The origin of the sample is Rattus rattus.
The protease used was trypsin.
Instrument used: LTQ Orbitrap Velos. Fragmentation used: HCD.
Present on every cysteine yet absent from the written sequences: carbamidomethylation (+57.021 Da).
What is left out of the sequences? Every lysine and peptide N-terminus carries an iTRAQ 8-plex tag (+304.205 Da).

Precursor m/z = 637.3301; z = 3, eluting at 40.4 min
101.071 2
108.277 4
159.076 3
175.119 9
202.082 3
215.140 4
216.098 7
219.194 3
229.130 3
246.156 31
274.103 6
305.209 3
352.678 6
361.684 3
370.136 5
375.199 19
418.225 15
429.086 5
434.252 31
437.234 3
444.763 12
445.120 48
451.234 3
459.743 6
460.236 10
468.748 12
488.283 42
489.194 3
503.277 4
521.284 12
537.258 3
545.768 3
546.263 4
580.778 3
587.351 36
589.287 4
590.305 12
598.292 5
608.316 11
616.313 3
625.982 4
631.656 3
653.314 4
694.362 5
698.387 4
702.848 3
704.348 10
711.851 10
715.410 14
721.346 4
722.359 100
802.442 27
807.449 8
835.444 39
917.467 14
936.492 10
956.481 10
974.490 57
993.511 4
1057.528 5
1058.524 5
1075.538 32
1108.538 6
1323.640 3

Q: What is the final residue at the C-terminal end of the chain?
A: R, that is, arginine.

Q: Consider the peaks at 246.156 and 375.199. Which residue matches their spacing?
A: The interval measures 129.043 and matches glutamate (E), residue mass 129.043.

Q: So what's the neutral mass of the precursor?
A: Result 1908.968 Da; calc: (m/z − 1.00728) × 3.

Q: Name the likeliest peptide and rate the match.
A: ESSNLTGDSQVLEAR (near certain, 99%)

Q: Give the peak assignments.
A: 175.119 is y1 | 246.156 is y2 | 375.199 is y3 | 488.283 is y4 | 587.351 is y5 | 715.410 is y6 | 802.442 is y7 | 917.467 is y8 | 974.490 is y9 | 1075.538 is y10 | 434.252 is b1 | 521.284 is b2 | 608.316 is b3 | 722.359 is b4 | 835.444 is b5 | 936.492 is b6 | 993.511 is b7 | 1108.538 is b8 | 1323.640 is b10 | 229.130 is y2-NH3 | 698.387 is y6-NH3 | 956.481 is y9-H2O | 1057.528 is y10-H2O | 503.277 is b2-H2O | 590.305 is b3-H2O | 704.348 is b4-H2O | 694.362 is a4 | 807.449 is a5 | 631.656 is prec-NH3+++ | 159.076 is int(TG) | 202.082 is int(SN) | 215.140 is int(LT) | 216.098 is int(SQ) | 274.103 is int(TGD) | 101.071 is imm(Q) | 305.209 is whole tag | 1058.524 is y10-H2O isotope

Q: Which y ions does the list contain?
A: y1, y2, y3, y4, y5, y6, y7, y8, y9 and y10.

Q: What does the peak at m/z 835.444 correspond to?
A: m/z 835.444, ion b5, the first 5 residues (ESSNL), charge 1+.

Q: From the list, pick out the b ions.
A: b1, b2, b3, b4, b5, b6, b7, b8 and b10.